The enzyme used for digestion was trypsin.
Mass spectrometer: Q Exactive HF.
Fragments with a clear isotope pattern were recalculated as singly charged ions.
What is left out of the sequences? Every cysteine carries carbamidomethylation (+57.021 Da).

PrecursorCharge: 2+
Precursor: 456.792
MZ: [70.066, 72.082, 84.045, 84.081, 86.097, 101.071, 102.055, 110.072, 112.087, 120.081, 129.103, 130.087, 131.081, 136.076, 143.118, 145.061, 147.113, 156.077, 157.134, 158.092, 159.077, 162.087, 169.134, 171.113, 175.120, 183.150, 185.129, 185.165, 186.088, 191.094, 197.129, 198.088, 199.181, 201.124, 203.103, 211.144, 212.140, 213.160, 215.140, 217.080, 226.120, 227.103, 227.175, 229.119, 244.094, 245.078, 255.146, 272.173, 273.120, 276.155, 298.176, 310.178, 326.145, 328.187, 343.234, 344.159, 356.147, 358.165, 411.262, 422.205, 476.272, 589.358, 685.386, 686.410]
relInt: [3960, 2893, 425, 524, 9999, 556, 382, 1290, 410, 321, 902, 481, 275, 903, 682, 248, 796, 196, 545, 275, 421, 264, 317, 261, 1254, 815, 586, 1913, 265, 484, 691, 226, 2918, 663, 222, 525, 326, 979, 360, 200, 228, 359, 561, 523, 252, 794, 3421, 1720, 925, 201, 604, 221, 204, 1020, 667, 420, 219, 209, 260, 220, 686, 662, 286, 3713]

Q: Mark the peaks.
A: 86.10 L/I immonium, 70.07 P immonium, 686.41 y6, 199.18 a2, 129.10 y1-H2O, 183.15 internal LP-CO, 147.11 y1, 476.27 y4, 201.12 internal LS, 589.36 y5, 298.18 internal PLS, 227.18 b2, 211.14 internal LP, 84.08 K-NH3 immonium, 130.09 y1-NH3, 84.05 E-H2O immonium, 102.06 E immonium, 411.26 internal LPLS, 276.16 y2

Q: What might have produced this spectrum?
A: LLPLSLEK
Chance of being right: 0.98

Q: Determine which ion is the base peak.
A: For m/z 86.097, the assignment is L/I immonium: the immonium ion of leucine or isoleucine.